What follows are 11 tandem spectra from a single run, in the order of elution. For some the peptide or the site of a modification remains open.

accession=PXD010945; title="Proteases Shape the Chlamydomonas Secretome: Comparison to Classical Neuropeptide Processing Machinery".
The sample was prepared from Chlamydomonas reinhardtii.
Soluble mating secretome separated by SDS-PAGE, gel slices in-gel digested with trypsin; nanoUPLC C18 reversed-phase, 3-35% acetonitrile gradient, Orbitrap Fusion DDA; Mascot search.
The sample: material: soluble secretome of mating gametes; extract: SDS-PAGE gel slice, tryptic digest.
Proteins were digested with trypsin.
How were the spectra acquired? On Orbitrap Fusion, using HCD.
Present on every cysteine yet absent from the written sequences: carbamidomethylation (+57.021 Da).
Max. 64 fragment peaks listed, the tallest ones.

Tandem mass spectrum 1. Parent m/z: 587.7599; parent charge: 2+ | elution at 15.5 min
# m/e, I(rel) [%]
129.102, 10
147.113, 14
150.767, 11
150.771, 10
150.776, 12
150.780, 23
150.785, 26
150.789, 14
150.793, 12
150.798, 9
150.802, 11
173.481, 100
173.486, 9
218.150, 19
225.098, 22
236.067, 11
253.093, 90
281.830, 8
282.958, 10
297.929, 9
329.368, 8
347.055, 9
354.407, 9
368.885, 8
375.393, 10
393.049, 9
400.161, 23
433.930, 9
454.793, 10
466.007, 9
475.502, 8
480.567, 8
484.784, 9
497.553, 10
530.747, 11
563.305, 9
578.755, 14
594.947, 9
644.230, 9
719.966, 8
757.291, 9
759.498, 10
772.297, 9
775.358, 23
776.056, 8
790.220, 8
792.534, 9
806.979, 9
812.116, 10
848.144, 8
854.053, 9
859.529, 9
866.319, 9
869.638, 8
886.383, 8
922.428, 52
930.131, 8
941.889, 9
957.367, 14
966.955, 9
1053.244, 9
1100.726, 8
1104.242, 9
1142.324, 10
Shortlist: {"DHFENNAEAK": "99%"}
Identified fragments: 129.102 = y(1)-H2O+; 147.113 = y(1)+; 218.150 = y(2)+; 225.098 = a(2)+; 253.093 = b(2)+; 400.161 = b(3)+; 578.755 = precursor-H2O++; 757.291 = b(6)+; 775.358 = y(7)+; 922.428 = y(8)+; 957.367 = b(8)+

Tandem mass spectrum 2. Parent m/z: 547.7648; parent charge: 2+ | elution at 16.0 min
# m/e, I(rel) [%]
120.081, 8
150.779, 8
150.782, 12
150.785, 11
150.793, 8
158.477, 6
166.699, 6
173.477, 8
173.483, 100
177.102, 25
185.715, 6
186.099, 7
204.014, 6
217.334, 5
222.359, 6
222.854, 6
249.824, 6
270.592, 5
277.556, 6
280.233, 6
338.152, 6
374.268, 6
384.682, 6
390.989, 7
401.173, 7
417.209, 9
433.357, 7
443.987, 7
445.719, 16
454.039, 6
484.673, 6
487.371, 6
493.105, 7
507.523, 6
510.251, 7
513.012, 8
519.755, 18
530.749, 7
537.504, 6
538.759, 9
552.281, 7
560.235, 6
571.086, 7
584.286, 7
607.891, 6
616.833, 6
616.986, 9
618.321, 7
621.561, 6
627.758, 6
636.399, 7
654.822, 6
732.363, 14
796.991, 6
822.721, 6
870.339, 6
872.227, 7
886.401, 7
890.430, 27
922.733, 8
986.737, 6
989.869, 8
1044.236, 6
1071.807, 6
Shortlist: {"GFGTNEKGER": "90%"}
Identified fragments: 120.081 = immonium F; 177.102 = a(2)+; 417.209 = y(7)++; 445.719 = y(8)++; 510.251 = y(9)-H2O++; 538.759 = precursor-H2O++; 618.321 = y(5)+; 732.363 = y(6)+; 890.430 = y(8)+

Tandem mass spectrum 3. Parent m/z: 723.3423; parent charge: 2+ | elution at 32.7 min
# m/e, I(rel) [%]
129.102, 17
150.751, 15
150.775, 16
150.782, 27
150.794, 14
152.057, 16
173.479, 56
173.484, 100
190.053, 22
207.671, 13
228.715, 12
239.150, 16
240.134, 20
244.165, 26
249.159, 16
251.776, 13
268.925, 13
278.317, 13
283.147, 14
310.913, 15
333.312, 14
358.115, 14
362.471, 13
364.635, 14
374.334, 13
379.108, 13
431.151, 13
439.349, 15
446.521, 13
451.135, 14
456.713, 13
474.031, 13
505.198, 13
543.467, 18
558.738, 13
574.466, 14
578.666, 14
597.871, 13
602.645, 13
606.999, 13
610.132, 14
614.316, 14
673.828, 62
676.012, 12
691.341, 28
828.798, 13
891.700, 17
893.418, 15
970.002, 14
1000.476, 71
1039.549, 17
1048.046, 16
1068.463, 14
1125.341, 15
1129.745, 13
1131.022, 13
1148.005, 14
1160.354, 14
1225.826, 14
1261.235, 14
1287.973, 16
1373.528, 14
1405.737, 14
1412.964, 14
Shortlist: {"[+42.0106]-M[+15.9949]QKPEAVCAEPK": "90%"}
Identified fragments: 129.102 = y(1)-H2O+; 190.053 = b(1)+; 244.165 = y(2)+; 691.341 = precursor-CH4SO++; 1000.476 = y(9)+

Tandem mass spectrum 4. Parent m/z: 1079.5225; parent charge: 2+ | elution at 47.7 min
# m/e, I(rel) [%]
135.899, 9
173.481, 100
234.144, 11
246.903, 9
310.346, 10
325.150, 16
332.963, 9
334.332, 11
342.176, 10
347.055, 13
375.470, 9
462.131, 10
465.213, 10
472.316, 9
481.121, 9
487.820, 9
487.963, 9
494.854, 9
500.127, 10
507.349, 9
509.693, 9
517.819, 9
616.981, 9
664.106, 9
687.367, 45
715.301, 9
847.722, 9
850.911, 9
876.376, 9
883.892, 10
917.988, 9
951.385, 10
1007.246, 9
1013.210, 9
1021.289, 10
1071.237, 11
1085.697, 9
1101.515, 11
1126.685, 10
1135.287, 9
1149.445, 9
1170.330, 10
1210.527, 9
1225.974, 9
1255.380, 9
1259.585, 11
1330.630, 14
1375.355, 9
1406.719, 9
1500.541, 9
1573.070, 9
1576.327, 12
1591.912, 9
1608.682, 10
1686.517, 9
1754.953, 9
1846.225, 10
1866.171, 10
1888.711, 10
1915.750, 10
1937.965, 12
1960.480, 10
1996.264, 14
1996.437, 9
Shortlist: {"VANGVAASSAAGTGQNDPAGDISK": "90%"}
Identified fragments: 234.144 = y(2)+; 325.150 = b(4)-NH3+; 342.176 = b(4)+; 687.367 = y(7)+; 1101.515 = y(11)+; 1259.585 = y(13)+; 1330.630 = y(14)+

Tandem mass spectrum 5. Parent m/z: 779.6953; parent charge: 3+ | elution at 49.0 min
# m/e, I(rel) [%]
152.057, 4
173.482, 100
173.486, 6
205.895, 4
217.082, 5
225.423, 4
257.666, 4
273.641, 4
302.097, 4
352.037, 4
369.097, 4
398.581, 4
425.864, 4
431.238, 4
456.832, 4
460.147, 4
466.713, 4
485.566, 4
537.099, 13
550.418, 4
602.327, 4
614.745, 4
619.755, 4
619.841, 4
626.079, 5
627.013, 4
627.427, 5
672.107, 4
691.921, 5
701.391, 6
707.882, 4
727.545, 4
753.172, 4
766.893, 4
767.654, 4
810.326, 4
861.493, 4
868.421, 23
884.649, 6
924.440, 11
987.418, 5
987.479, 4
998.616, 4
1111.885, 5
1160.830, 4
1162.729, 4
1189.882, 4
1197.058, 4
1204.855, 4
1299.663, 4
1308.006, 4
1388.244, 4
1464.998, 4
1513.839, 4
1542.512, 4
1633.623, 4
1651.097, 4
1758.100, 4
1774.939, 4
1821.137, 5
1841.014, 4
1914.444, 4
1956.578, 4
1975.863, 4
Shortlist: {"[+42.0106]-SSEQQPAVHGANSDDAVVQEAR": "60%"}
Identified fragments: 217.082 = b(2)+; 602.327 = y(5)+; 701.391 = y(6)+; 810.326 = b(16)-NH3++; 868.421 = y(17)++; 987.479 = y(19)-H2O++

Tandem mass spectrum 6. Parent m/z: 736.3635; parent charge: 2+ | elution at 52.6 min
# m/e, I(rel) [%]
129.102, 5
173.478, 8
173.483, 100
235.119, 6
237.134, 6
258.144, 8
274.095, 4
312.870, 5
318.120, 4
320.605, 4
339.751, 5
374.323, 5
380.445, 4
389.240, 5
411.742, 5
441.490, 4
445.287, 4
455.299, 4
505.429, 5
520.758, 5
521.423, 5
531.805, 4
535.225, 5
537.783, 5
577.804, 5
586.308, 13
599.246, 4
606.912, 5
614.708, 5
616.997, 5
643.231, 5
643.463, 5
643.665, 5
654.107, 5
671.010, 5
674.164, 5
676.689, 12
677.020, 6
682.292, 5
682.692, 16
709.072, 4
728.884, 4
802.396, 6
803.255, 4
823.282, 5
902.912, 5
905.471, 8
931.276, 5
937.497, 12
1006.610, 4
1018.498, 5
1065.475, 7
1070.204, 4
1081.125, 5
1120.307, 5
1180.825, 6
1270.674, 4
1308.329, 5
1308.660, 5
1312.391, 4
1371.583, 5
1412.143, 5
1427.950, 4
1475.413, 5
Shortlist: {"ADNPHFTNSVLEK": "90%"}
Identified fragments: 129.102 = y(1)-H2O+; 258.144 = y(2)-H2O+; 389.240 = y(3)+; 535.225 = b(5)+; 537.783 = y(9)++; 586.308 = y(10)++; 682.292 = b(6)+; 937.497 = y(8)+; 1065.475 = b(10)-H2O+

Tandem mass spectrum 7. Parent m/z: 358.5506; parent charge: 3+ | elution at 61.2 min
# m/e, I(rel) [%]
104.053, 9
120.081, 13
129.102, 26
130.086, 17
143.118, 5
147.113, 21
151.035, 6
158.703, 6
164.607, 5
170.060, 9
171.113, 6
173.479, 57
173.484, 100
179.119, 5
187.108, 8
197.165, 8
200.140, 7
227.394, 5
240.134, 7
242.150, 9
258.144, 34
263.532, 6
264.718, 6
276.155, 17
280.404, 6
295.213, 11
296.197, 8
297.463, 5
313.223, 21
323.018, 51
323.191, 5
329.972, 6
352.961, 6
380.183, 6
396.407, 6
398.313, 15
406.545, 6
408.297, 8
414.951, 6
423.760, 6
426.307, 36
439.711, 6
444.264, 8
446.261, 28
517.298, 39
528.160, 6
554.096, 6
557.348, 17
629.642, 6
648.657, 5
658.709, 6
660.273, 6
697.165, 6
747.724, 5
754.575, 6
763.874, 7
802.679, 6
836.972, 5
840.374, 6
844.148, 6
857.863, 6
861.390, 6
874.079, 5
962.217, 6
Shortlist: {"KALIMAGLEK": "99%"}
Identified fragments: 104.053 = immonium M; 129.102 = y(1)-H2O+; 130.086 = y(1)-NH3+; 147.113 = y(1)+; 200.140 = b(2)+; 242.150 = int. AGL; 258.144 = y(2)-H2O+; 276.155 = y(2)+; 295.213 = b(3)-H2O+; 296.197 = b(3)-NH3+; 313.223 = b(3)+; 398.313 = a(4)+; 408.297 = b(4)-H2O+; 426.307 = b(4)+; 446.261 = y(4)+; 517.298 = y(5)+; 557.348 = b(5)+

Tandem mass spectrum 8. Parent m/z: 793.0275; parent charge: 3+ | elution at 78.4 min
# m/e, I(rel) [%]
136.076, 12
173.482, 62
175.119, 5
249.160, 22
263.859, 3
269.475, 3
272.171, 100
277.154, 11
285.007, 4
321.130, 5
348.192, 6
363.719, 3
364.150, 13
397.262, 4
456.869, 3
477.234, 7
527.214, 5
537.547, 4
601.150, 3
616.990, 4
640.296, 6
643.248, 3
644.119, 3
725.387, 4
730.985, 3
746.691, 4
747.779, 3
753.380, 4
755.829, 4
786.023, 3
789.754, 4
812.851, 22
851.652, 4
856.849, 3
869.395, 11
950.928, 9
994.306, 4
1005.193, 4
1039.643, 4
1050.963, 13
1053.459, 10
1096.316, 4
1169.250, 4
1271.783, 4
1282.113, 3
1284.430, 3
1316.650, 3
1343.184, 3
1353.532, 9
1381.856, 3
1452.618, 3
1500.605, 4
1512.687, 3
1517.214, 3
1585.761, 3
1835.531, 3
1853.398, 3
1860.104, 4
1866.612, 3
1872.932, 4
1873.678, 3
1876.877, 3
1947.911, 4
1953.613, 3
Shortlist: {"IYAEYLGGAVTCDAHHMTDPR": "90%"}
Identified fragments: 136.076 = immonium Y; 175.119 = y(1)+; 249.160 = a(2)+; 272.171 = y(2)+; 277.154 = b(2)+; 348.192 = b(3)+; 364.150 = int. YAE; 477.234 = b(4)+; 527.214 = int. YAEY; 640.296 = b(5)+; 725.387 = a(6)+; 753.380 = b(6)+; 755.829 = y(13)++; 812.851 = y(15)++; 869.395 = y(16)++; 950.928 = y(17)++; 1050.963 = y(19)++; 1053.459 = b(19)++

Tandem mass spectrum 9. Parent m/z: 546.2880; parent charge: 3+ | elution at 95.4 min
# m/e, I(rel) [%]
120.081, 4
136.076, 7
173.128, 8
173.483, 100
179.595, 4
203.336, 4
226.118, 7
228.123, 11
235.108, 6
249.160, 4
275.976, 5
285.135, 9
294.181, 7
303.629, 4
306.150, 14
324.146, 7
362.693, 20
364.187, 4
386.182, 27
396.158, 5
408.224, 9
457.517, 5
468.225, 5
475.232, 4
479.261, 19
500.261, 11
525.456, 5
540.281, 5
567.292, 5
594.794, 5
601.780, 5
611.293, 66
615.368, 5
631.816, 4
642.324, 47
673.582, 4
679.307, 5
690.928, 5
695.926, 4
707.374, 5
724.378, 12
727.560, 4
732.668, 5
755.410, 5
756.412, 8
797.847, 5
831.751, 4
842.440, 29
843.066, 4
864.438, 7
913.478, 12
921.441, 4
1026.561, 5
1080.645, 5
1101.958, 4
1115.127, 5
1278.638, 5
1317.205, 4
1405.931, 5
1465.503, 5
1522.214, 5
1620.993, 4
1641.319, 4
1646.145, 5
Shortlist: {"HFTPQLASIYANFK": "99%"}
Identified fragments: 120.081 = immonium F; 136.076 = immonium Y; 226.118 = int. PQ; 235.108 = int. YA; 285.135 = b(2)+; 294.181 = y(2)+; 306.150 = b(5)++; 362.693 = b(6)++; 364.187 = int. SIY; 386.182 = b(3)+; 408.224 = y(3)+; 479.261 = y(4)+; 540.281 = precursor-H2O+++; 611.293 = b(5)+; 642.324 = y(5)+; 724.378 = b(6)+; 755.410 = y(6)+; 842.440 = y(7)+; 864.438 = b(8)-H2O+; 913.478 = y(8)+; 1026.561 = y(9)+

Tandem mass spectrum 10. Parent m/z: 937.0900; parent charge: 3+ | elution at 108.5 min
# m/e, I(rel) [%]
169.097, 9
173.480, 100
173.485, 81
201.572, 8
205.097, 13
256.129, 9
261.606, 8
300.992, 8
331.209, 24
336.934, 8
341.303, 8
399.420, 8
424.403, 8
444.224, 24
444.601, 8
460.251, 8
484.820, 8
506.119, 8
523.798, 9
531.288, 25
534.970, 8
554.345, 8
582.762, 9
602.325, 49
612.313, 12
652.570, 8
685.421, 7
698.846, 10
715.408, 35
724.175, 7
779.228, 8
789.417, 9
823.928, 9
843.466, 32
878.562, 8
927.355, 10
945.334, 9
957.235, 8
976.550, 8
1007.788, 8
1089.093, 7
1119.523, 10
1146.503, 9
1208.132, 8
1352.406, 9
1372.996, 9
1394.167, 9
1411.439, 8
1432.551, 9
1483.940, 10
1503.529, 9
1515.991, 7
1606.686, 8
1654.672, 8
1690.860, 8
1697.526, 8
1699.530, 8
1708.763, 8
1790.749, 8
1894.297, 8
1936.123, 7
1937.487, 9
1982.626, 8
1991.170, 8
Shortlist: {"FGAPAPACSFLCDDDNDLQLAAEVGR": "90%"}
Identified fragments: 205.097 = b(2)+; 331.209 = y(3)+; 444.224 = b(5)+; 460.251 = y(4)+; 506.119 = int. CDDD; 531.288 = y(5)+; 602.325 = y(6)+; 612.313 = b(7)+; 715.408 = y(7)+; 843.466 = y(8)+; 1119.523 = b(11)+

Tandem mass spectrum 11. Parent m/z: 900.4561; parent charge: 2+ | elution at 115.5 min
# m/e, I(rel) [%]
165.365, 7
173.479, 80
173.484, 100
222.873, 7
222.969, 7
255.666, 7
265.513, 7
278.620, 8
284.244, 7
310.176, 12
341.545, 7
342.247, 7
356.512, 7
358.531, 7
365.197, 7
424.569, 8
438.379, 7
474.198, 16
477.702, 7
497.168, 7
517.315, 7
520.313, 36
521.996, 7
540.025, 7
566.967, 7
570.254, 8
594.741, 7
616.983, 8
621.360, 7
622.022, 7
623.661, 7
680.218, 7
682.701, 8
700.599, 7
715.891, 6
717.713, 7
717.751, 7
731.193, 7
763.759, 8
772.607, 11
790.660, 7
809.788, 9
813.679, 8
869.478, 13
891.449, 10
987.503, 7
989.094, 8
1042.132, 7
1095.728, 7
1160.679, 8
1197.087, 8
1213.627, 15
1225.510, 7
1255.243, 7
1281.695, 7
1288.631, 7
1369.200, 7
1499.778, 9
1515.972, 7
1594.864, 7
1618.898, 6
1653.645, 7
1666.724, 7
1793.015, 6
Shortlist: {"NPFDLCAITFTPIYK": "90%"}
Identified fragments: 310.176 = y(2)+; 474.198 = b(4)+; 520.313 = y(4)+; 570.254 = b(5)-NH3+; 621.360 = y(5)+; 869.478 = y(7)+; 891.449 = precursor-H2O++; 1213.627 = y(10)+